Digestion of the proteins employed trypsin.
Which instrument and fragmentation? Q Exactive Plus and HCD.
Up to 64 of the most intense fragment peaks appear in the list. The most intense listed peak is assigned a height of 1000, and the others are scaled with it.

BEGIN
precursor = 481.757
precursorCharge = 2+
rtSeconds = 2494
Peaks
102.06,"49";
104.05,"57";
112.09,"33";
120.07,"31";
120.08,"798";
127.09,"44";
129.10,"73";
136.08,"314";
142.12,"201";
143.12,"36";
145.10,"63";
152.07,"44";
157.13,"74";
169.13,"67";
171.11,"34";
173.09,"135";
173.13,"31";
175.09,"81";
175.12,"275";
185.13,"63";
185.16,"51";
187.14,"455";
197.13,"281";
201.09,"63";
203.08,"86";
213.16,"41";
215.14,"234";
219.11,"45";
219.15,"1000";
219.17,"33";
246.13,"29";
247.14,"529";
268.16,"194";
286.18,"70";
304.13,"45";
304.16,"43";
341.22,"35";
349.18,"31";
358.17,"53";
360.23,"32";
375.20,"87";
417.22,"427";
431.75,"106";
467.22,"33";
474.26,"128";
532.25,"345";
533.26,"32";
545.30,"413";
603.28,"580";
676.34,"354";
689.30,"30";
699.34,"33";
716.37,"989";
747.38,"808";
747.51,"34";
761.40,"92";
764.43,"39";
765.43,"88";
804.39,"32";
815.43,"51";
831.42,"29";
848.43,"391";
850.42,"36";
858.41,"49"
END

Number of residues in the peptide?
9 residues in total.

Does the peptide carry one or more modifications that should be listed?
No modifications to list.

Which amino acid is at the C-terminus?
Arginine (R).

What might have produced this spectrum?
FVIADGQGR [fairly confident, 95%]

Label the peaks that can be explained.
imm(R-NH3): 112.09
imm(F): 120.08
int IA-CO: 157.13
y1: 175.12
int IA: 185.13
int VI-CO: 185.16
int VI: 213.16
a2: 219.15
b2: 247.14
b3: 360.23
y4: 417.22
y5: 532.25
y6: 603.28
y7-NH3: 699.34
y7: 716.37
y8: 815.43
Probably co-isolated: ITAMAVAER (2+, m/z 481.26): b2 215.14, b3 286.18, y2 304.16, y4 474.26, y5 545.30, y6 676.34, y7 747.38, y8 848.43